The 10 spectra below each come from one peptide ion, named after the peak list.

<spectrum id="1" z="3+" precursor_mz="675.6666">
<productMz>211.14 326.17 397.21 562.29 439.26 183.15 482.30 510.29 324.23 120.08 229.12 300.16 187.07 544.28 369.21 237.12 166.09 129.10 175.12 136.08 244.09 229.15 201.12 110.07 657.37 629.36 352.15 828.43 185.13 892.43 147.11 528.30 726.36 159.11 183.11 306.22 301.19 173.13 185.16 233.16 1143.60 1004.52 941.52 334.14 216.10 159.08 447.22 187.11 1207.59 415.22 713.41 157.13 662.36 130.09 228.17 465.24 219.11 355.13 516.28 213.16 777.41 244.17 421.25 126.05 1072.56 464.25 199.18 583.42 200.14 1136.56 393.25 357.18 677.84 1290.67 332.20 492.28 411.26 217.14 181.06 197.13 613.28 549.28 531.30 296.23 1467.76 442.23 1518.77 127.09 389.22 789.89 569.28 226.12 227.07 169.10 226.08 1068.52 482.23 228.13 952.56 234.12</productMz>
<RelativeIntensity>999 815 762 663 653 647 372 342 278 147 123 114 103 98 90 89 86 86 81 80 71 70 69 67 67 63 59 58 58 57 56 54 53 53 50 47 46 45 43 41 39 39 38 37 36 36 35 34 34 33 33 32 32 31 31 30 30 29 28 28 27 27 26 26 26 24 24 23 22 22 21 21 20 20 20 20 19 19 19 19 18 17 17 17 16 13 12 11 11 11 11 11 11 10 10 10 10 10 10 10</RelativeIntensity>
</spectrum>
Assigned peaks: imm(F) = 120.08, a2 = 159.11, b2-H2O = 169.10, y1 = 175.12, b2 = 187.11, y4 = 531.30, y11²⁺ = 677.84, y6-CH4SO = 713.41, y6 = 777.41, y13-NH3²⁺ = 789.89, y7-CH4SO = 828.43, y7 = 892.43, y8-CH4SO = 941.52, y9-CH4SO = 1072.56, y9 = 1136.56, y10-CH4SO = 1143.60, y10 = 1207.59, y11-CH4SO = 1290.67, y12 = 1467.76
Match: VSQDQLFAMIDM[+15.9949]VNNKR
Probability correct: 90%
Mass error: -2.0 ppm; Explained intensity: 8%; Bonds covered: 9 of 16

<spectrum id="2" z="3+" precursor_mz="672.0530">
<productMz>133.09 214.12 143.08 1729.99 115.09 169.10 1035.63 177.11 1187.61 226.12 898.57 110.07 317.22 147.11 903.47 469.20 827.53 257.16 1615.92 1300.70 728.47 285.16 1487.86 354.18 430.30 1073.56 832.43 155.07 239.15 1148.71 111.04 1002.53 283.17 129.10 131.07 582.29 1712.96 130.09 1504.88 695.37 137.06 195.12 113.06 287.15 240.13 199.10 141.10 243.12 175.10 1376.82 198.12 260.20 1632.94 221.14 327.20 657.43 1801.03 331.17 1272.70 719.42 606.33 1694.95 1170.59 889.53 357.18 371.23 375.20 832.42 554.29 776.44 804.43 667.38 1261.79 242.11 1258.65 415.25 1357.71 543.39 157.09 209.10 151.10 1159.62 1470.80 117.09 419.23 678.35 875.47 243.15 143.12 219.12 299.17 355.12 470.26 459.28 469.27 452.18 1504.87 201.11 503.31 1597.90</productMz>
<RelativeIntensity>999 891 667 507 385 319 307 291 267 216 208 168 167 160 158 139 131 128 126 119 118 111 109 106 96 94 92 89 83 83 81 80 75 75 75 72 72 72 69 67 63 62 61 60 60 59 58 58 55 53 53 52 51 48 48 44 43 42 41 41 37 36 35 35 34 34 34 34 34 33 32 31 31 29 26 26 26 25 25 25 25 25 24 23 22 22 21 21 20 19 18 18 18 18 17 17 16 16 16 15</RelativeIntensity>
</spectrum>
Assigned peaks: imm(H) = 110.07, a2 = 115.09, y1-H2O = 129.10, y1-NH3 = 130.09, AP-CO internal = 141.10, b2 = 143.08, y1 = 147.11, AP internal = 169.10, PQ-CO internal = 198.12, HA internal = 209.10, b3 = 214.12, PQ internal = 226.12, AAP internal = 240.13, a4 = 257.16, y2 = 260.20, b4 = 285.16, ANI internal = 299.17, y3 = 317.22, PQQ internal = 354.18, QDL internal = 357.18, y4 = 430.30, PQQD internal = 469.20, QDLL internal = 470.26, y5 = 543.39, PQQDL internal = 582.29, y6 = 657.43, PQQDLL internal = 695.37, y7 = 728.47, y8 = 827.53, y9 = 898.57, y10 = 1035.63, y11 = 1148.71, a12 = 1159.62, b12-NH3 = 1170.59, b12 = 1187.61, y12 = 1261.79, b14 = 1357.71, y13 = 1376.82, y14-NH3 = 1487.86, y14 = 1504.88, y15-NH3 = 1615.92, y15 = 1632.94, y16-NH3 = 1712.96, y16 = 1729.99, y17 = 1801.03
Match: AAAAPQQDLLHAVANILGIK
Probability correct: 99%
Mass error: +0.0 ppm; Explained intensity: 64%; Bonds covered: 18 of 19

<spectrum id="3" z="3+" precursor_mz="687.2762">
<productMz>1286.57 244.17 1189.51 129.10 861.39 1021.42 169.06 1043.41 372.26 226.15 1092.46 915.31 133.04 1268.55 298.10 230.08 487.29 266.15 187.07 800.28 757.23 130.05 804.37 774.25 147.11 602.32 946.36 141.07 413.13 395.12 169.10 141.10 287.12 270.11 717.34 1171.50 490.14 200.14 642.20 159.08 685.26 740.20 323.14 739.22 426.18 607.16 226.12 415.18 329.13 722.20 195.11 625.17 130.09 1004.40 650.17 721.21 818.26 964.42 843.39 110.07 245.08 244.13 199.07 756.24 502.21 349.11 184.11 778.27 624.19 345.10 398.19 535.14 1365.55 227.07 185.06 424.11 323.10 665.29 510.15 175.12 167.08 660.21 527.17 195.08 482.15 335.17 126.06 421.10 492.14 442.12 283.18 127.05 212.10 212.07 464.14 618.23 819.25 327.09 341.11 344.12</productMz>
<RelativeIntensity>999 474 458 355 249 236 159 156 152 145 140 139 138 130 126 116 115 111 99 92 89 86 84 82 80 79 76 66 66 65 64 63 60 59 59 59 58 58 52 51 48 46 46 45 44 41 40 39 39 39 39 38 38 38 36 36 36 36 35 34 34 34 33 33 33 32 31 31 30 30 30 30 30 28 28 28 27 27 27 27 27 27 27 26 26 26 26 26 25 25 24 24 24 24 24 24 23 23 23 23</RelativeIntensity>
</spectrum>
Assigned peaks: y1-H2O = 129.10, y1-NH3 = 130.09, imm(C(cam)) = 133.04, PA-CO internal = 141.10, y1 = 147.11, a2 = 159.08, b2-H2O = 169.06, PA internal = 169.10, NP-CO internal = 184.11, b2 = 187.07, PP internal = 195.11, NP internal = 212.10, y2-H2O = 226.15, ED-H2O internal = 227.07, DN internal = 230.08, DK internal = 244.13, y2 = 244.17, ED internal = 245.08, PPA internal = 266.15, b3-H2O = 298.10, PAC[+57.0215] internal = 329.13, NDN internal = 344.12, DND internal = 345.10, y3 = 372.26, b4-H2O = 413.13, PPAC[+57.0215] internal = 426.18, y4 = 487.29, y9-H2O²⁺ = 502.21, b5-H2O = 527.17, y5 = 602.32, b6-H2O = 642.20, b6 = 660.21, y6 = 717.34, b7-H2O = 756.24, b7-NH3 = 757.23, b7 = 774.25, y7 = 804.37, y8-H2O = 843.39, y8 = 861.39, y9-NH3 = 1004.40, y9 = 1021.42, y10 = 1092.46, y11-H2O = 1171.50, y11 = 1189.51, y12-H2O = 1268.55, y12 = 1286.57
Match: EGEDNDNPPAC[+57.0215]GSDDDKPK
Probability correct: 99%
Mass error: -0.2 ppm; Explained intensity: 71%; Bonds covered: 14 of 18

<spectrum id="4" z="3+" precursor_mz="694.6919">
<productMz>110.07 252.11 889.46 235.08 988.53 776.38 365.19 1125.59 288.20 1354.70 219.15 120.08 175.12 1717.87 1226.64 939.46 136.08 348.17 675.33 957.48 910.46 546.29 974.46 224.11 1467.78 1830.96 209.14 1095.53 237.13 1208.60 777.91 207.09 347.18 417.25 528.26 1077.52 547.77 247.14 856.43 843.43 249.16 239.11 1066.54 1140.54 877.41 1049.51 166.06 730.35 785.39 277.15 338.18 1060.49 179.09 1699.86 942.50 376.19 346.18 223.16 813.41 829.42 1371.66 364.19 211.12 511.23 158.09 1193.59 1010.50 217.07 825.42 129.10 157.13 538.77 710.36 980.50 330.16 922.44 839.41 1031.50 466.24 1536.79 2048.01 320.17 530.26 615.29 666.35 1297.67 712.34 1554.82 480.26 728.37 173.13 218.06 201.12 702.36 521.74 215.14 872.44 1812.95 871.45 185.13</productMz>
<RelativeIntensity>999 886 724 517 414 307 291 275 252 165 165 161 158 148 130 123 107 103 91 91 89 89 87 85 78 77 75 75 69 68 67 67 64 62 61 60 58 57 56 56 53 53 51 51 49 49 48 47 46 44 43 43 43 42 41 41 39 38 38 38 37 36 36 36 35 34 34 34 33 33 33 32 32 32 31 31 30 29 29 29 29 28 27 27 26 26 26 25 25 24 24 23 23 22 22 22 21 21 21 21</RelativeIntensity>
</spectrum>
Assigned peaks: imm(H) = 110.07, imm(Y) = 136.08, y1-NH3 = 158.09, SL-CO internal = 173.13, y1 = 175.12, SL internal = 201.12, HV-CO internal = 209.14, TH-CO internal = 211.12, LT internal = 215.14, a2 = 224.11, b2-NH3 = 235.08, HV internal = 237.13, TH internal = 239.11, LY-CO internal = 249.16, b2 = 252.11, LY internal = 277.15, y2 = 288.20, THV-H2O internal = 320.17, THV internal = 338.18, LYS-H2O internal = 346.18, b3-H2O = 347.18, b3-NH3 = 348.17, LYS internal = 364.19, b3 = 365.19, y3 = 417.25, b4-NH3 = 511.23, b4 = 528.26, b10-H2O²⁺ = 538.77, y4 = 546.29, b10²⁺ = 547.77, b5 = 615.29, y5 = 675.33, b6-H2O = 710.36, b6 = 728.37, y6 = 776.38, y14²⁺ = 777.91, b7 = 785.39, b8-NH3 = 839.41, b8 = 856.43, y7-H2O = 871.45, y7-NH3 = 872.44, y7 = 889.46, b9-H2O = 939.46, b9 = 957.48, y8 = 988.53, b10-NH3 = 1077.52, y9 = 1125.59, y10 = 1226.64, y11 = 1297.67, y12 = 1354.70, y13 = 1467.78, b14 = 1536.79, y14 = 1554.82, y15-H2O = 1699.86, y15 = 1717.87, y16-H2O = 1812.95, y16 = 1830.96
Match: NHLYSLGATHVLTEEELR
Probability correct: 99%
Mass error: -0.1 ppm; Explained intensity: 79%; Bonds covered: 16 of 17

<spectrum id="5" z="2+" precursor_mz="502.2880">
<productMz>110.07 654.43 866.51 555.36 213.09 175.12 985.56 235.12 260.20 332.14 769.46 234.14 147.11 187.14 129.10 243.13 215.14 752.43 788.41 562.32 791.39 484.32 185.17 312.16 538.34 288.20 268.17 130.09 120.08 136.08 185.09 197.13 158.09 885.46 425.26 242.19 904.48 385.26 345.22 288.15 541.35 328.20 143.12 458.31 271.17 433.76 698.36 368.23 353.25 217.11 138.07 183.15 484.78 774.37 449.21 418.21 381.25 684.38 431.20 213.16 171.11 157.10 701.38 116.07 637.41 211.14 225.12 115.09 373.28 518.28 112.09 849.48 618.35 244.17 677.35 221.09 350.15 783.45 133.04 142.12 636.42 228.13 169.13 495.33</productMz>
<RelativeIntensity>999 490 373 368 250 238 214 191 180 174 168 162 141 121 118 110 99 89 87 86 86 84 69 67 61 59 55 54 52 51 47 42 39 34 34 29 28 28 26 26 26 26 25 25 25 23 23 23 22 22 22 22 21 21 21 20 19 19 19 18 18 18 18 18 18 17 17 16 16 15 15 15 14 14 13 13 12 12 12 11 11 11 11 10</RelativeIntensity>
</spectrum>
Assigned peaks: imm(H) = 110.07, imm(R-NH3) = 112.09, LG-CO internal = 143.12, y1-NH3 = 158.09, VP-CO internal = 169.13, LG internal = 171.11, y1 = 175.12, PL-CO internal = 183.15, PD-CO internal = 185.09, VP internal = 197.13, PL internal = 211.14, PD internal = 213.09, b2-H2O = 217.11, b2 = 235.12, PLG internal = 268.17, y2-NH3 = 271.17, y2 = 288.20, PDV internal = 312.16, y3-NH3 = 328.20, b3-H2O = 332.14, y3 = 345.22, b3 = 350.15, PLGI internal = 381.25, b4-H2O = 431.20, y8²⁺ = 433.76, b4 = 449.21, y4 = 458.31, y5-NH3 = 538.34, y5 = 555.36, y6-NH3 = 637.41, y6 = 654.43, b7-H2O = 698.36, y7-NH3 = 752.43, y7 = 769.46, y8-NH3 = 849.48, y8 = 866.51
Match: HPDVPLGIR
Probability correct: 99%
Mass error: +0.4 ppm; Explained intensity: 64%; Bonds covered: 8 of 8

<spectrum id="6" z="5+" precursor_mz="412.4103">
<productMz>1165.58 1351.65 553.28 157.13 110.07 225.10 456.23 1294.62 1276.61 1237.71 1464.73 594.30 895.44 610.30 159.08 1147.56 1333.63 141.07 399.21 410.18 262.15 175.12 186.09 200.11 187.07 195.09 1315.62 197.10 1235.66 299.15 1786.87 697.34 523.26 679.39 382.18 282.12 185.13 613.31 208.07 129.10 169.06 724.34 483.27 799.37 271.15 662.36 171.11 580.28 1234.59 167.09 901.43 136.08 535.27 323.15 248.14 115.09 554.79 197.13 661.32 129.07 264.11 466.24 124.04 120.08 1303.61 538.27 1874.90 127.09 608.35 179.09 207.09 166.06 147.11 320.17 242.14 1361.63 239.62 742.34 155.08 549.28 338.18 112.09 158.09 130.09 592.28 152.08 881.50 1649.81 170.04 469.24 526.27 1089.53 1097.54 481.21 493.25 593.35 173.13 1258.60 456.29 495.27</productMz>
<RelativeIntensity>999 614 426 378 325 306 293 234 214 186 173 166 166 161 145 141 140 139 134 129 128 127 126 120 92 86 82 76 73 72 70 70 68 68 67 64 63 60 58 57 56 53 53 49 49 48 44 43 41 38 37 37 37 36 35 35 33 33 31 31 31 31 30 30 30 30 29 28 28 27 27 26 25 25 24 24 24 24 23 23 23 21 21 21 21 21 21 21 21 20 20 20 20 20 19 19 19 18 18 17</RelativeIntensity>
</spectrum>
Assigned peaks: imm(H) = 110.07, imm(R-NH3) = 112.09, GP-CO internal = 127.09, GP internal = 155.08, a2 = 157.13, y1-NH3 = 158.09, GE-CO internal = 159.08, HG-CO internal = 167.09, GE-H2O internal = 169.06, IG internal = 171.11, y1 = 175.12, b2 = 185.13, GQ internal = 186.09, GE internal = 187.07, HG internal = 195.09, SH-CO internal = 197.10, y3²⁺ = 200.11, SH-H2O internal = 207.09, SH internal = 225.10, y2 = 262.15, SHG-H2O internal = 264.11, GGR internal = 271.15, SHG internal = 282.12, LSH-H2O internal = 320.17, HGQ internal = 323.15, LSH internal = 338.18, y3-NH3 = 382.18, y3 = 399.21, SHGQ internal = 410.18, y4 = 456.23, b5 = 466.24, y10²⁺ = 526.27, y5-H2O = 535.27, y5 = 553.28, y11²⁺ = 554.79, b6 = 594.30, y6 = 610.30, y7 = 697.34, y9 = 895.44, y12-H2O = 1147.56, y12 = 1165.58, y13-H2O = 1276.61, y13 = 1294.62, y14-H2O = 1333.63, y14 = 1351.65, y15 = 1464.73, y17 = 1649.81, y18 = 1786.87
Match: ALSHGQIGEGGRPTSGPGHSR
Probability correct: 99%
Mass error: +0.0 ppm; Explained intensity: 77%; Bonds covered: 18 of 20

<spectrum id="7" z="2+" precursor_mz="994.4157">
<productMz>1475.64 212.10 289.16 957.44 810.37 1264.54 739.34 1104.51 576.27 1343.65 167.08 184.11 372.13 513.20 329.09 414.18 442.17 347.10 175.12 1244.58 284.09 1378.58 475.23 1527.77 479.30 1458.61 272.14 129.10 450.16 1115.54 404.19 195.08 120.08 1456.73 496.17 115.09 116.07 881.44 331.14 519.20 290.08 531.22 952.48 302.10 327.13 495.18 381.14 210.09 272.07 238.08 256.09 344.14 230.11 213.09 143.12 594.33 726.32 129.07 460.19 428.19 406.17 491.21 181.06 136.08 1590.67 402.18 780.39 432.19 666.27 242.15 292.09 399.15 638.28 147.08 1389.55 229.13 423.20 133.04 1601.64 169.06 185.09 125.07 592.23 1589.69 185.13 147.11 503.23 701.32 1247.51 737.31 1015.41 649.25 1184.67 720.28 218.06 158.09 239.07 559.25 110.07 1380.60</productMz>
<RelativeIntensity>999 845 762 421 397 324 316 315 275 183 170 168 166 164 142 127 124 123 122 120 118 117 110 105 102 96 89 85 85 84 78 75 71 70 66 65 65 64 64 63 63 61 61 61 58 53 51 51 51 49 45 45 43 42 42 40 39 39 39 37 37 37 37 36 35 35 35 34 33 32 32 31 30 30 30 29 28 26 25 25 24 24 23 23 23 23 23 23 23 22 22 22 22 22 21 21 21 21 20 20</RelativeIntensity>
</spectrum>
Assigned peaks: imm(F) = 120.08, imm(C(cam)) = 133.04, imm(Y) = 136.08, y1-NH3 = 158.09, b2-H2O = 169.06, y1 = 175.12, PN-CO internal = 184.11, DP-CO internal = 185.09, PN internal = 212.10, DP internal = 213.09, y2-NH3 = 272.14, b3-H2O = 284.09, y2 = 289.16, b3 = 302.10, DPN internal = 327.13, PNC[+57.0215] internal = 372.13, b4-H2O = 381.14, b4 = 399.15, y3 = 404.19, PNPN internal = 423.20, y4 = 475.23, b5-H2O = 495.18, b5-NH3 = 496.17, PNC[+57.0215]F internal = 519.20, y5-NH3 = 559.25, y5 = 576.27, b6-H2O = 592.23, PNC[+57.0215]FF internal = 666.27, PNC[+57.0215]FFA internal = 737.31, y6 = 739.34, y7 = 810.37, y8 = 957.44, y9 = 1104.51, y10-NH3 = 1247.51, y10 = 1264.54, y11 = 1378.58, y12-NH3 = 1458.61, y12 = 1475.64, y13 = 1589.69
Match: EGDPNPNC[+57.0215]FFAYTADNR
Probability correct: 99%
Mass error: +0.1 ppm; Explained intensity: 65%; Bonds covered: 14 of 16

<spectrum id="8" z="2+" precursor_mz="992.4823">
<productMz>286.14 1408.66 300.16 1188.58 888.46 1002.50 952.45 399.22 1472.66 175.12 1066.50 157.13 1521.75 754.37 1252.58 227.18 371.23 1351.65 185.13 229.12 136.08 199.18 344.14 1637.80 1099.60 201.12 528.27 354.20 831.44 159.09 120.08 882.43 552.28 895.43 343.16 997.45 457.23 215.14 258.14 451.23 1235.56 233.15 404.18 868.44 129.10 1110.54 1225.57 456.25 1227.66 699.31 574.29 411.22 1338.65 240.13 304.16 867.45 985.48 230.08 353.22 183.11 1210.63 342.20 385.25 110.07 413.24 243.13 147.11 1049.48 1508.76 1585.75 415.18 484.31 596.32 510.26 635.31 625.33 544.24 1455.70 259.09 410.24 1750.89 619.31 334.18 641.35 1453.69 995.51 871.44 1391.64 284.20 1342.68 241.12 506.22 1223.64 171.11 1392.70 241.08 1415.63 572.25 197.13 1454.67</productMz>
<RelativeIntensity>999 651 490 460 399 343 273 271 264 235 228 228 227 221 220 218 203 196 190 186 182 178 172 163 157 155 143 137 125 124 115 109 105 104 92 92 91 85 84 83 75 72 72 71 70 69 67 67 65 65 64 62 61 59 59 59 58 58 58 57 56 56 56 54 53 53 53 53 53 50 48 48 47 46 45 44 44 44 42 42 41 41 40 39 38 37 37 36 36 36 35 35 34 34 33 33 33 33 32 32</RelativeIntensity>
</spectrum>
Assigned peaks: imm(F) = 120.08, imm(Y) = 136.08, imm(W) = 159.09, y1 = 175.12, a3 = 258.14, LLG internal = 284.20, b3 = 286.14, y2 = 304.16, LGY internal = 334.18, DLL internal = 342.20, a4 = 371.23, b4 = 399.22, y3 = 451.23, y4 = 552.28, y5-CH4SO = 635.31, y5 = 699.31, y7-CH4SO = 831.44, y8-CH4SO = 888.46, y7 = 895.43, y8 = 952.45, y9-CH4SO = 1002.50, y9 = 1066.50, y10-CH4SO = 1188.58, y10-NH3 = 1235.56, y10 = 1252.58, y11-CH4SO = 1351.65, y12-CH4SO = 1408.66, y11 = 1415.63, y12 = 1472.66, y13-CH4SO = 1521.75, y13 = 1585.75
Match: GDLLLGYWNGPVM[+15.9949]TFER
Probability correct: 99%
Mass error: -3.0 ppm; Explained intensity: 53%; Bonds covered: 13 of 16

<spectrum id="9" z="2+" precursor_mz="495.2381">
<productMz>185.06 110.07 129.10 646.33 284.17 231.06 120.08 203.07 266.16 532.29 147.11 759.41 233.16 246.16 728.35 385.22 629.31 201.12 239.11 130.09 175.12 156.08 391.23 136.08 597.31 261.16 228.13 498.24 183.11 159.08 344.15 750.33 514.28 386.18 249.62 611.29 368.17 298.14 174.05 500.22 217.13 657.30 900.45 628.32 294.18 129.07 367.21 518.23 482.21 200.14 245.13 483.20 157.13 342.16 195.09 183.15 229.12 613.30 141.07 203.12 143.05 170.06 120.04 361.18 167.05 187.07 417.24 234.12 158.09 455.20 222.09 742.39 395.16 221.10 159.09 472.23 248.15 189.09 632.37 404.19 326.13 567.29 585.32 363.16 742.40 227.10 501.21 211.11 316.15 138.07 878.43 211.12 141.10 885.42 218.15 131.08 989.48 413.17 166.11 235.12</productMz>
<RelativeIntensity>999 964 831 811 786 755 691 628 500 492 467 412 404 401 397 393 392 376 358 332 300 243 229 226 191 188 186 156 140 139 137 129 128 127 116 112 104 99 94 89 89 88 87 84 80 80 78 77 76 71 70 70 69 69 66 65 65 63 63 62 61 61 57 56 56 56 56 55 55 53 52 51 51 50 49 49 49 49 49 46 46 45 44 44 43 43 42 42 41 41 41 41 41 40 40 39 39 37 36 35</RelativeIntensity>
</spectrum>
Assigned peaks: imm(H) = 110.07, imm(F) = 120.08, y1-H2O = 129.10, y1-NH3 = 130.09, y1 = 147.11, LN-CO internal = 200.14, DL-CO internal = 201.12, a2 = 203.07, TH-CO internal = 211.12, TH-H2O internal = 221.10, LN internal = 228.13, DL internal = 229.12, b2 = 231.06, TH internal = 239.11, y2-H2O = 266.16, y2 = 284.17, a3 = 316.15, b3-H2O = 326.13, b3 = 344.15, NFT internal = 363.16, y3-H2O = 367.21, FTH-H2O internal = 368.17, y3 = 385.22, FTH internal = 386.18, NFTH internal = 500.22, y4-H2O = 514.28, y4 = 532.29, y5-H2O = 628.32, y5-NH3 = 629.31, y5 = 646.33, y6-NH3 = 742.39, y6 = 759.41
Match: DDLNFTHK
Probability correct: 99%
Mass error: +0.2 ppm; Explained intensity: 59%; Bonds covered: 6 of 7

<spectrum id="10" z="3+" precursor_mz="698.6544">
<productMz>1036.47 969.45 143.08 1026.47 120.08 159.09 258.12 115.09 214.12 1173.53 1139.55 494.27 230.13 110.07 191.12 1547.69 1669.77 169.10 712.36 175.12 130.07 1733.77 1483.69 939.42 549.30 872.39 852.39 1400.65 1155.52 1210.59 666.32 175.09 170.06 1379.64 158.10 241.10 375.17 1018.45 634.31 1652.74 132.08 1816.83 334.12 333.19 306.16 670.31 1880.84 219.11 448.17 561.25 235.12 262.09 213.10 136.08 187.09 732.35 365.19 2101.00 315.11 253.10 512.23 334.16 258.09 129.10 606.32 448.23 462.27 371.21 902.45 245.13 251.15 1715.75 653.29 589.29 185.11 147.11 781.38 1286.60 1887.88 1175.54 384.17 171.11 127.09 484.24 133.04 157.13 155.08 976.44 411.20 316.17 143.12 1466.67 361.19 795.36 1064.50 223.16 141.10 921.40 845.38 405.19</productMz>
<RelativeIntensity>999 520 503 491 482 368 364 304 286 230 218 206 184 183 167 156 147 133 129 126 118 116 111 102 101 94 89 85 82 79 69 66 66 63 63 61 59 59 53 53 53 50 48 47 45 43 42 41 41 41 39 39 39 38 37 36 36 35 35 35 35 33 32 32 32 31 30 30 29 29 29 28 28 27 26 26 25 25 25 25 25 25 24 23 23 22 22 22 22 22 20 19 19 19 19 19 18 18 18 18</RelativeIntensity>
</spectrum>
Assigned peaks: imm(H) = 110.07, a2 = 115.09, imm(F) = 120.08, b2 = 143.08, imm(W) = 159.09, y1 = 175.12, AF-CO internal = 191.12, b3 = 214.12, AF internal = 219.11, LH-CO internal = 223.16, HP internal = 235.12, LH internal = 251.15, M[+15.9949]N internal = 262.09, FW-CO internal = 306.16, a4 = 333.19, WM[+15.9949] internal = 334.12, FW internal = 334.16, b4 = 361.19, NLH internal = 365.19, M[+15.9949]NL internal = 375.17, AFW internal = 405.19, WM[+15.9949]N internal = 448.17, y4 = 494.27, M[+15.9949]NLH internal = 512.23, WM[+15.9949]NL internal = 561.25, y6 = 666.32, y7 = 795.36, y8 = 852.39, y9-H2O = 921.40, y9 = 939.42, y17²⁺ = 976.44, y10-H2O = 1018.45, y10 = 1036.47, y11 = 1173.53, y12 = 1286.60, y13 = 1400.65, y14-CH4SO = 1483.69, y14 = 1547.69, y15-CH4SO = 1669.77, y15-H2O = 1715.75, y15 = 1733.77, y16-CH4SO = 1816.83, y16 = 1880.84, y17-CH4SO = 1887.88
Match: AAAFWM[+15.9949]NLHPSGEGDFATR
Probability correct: 99%
Mass error: -0.5 ppm; Explained intensity: 58%; Bonds covered: 14 of 18

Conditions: Species listed for the study: Spodoptera frugiperda and Trichoplusia ni. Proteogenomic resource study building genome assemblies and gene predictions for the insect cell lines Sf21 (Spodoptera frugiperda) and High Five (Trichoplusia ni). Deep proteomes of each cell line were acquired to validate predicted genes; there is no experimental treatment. For digestion, trypsin was used. Note that fragments of known charge are reported as if singly charged.